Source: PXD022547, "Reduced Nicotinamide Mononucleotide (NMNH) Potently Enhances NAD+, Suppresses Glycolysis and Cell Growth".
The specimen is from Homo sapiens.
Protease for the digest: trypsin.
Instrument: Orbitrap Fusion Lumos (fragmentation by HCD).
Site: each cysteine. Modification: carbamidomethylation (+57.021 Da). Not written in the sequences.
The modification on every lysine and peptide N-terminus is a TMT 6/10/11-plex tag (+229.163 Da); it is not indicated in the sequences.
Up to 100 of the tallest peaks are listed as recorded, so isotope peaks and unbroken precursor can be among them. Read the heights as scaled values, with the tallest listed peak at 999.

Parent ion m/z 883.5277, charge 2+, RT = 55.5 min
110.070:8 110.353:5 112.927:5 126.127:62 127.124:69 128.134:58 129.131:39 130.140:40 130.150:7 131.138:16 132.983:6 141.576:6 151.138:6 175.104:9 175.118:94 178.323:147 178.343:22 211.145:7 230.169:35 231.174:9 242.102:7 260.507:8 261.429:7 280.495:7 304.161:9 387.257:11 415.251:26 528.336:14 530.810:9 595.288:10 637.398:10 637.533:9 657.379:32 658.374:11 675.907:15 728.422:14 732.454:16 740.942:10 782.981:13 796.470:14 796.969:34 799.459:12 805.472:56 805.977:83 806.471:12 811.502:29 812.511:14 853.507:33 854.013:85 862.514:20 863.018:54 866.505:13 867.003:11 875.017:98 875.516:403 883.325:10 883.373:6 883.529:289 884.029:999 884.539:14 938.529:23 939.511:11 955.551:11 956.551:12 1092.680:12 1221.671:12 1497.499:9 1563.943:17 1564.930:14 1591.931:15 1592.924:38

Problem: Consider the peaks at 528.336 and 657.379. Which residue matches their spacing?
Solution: Gap of 129.043 observed, consistent with residue mass 129.043 for glutamate (E).

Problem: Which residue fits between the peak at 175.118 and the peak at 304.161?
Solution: The distance between the peaks is 129.043, which fits the residue mass of glutamate (E), 129.043.

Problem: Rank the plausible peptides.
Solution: {"GQLEAARPLLALER": "firm"}

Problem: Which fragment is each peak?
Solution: reporter ion at 126.127 | reporter ion at 127.124 | reporter ion at 128.134 | reporter ion at 129.131 | reporter ion at 130.140 | reporter ion at 131.138 | y1 at 175.118 | cleaved tag at 230.169 | cleaved tag isotope at 231.174 | y2 at 304.161 | a2 at 387.257 | b2 at 415.251 | b3 at 528.336 | b4 at 657.379 | b5 at 728.422 | b13^2+ at 796.470 | b6 at 799.459 | y7 at 811.502 | y7 isotope at 812.511 | p-NH3^2+ at 875.017 | p^2+ at 883.529 | b7-NH3 at 938.529 | b7 at 955.551 | b7 isotope at 956.551 | a13 at 1563.943 | b13 at 1591.931

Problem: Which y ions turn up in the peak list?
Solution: y1, y2 and y7.

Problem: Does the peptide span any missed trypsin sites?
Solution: Count: 0.